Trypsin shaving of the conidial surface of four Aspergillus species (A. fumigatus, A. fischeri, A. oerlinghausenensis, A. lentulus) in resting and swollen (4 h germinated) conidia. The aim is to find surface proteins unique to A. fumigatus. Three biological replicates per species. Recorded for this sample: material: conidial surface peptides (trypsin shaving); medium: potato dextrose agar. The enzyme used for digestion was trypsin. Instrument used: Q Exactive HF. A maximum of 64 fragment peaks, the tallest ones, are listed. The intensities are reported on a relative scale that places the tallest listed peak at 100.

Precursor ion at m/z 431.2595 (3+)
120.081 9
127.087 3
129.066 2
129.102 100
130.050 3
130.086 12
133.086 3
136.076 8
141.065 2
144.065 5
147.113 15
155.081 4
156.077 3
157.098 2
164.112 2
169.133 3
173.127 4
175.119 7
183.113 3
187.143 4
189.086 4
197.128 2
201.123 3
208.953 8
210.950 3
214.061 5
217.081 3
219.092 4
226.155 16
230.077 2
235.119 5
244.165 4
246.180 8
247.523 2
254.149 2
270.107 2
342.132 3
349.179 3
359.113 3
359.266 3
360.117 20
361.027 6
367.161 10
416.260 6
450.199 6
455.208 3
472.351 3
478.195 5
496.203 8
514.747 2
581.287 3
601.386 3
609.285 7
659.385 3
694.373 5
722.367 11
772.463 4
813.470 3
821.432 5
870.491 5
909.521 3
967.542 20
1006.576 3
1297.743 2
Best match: VPKPGPDEILVK (confidence 99%)
PTMs: none
Precursor mass error: +1.5 ppm
Matched intensity: 41%
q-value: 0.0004
Observed mass: 1290.757 Da
Residues the ladder does not order: V1-P2, P6-D7
Marked peaks:
147.11  y1
246.18  y2
359.27  y3
472.35  y4
601.39  y5
813.47  y7
870.49  y8
967.54  y9
197.13  b2
129.10  y1-H2O
130.09  y1-NH3
169.13  a2